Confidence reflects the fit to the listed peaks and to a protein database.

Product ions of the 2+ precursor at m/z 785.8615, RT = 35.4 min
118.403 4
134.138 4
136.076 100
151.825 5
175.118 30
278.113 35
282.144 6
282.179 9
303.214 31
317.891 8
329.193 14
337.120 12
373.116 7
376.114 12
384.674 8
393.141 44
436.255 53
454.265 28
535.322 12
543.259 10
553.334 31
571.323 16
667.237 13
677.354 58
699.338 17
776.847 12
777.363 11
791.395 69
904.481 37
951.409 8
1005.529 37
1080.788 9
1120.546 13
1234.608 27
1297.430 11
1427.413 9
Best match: [+42.0106]-MYNDTLNGSTEKR (confidence 99%)
Modified residues: acetylation on the N-terminus; Elemental formula: C64H103N19O25S; Precursor error: -0.6 ppm; Explained intensity: 66%; Organism: Homo sapiens; Order not shown by the fragments: G8-E11
What each peak is: Y immonium 136.076; y1 175.118; int(YN) 278.113; y2 303.214; b2 337.120; int(YND) 393.141; b5 667.237; y6 677.354; y12(2+) 699.338; prec-18(2+) 776.847; y7 791.395; y8 904.481; y9 1005.529; y10 1120.546; y11 1234.608

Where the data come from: The biological material was derived from Homo sapiens. Precursor fragmentation: HCD.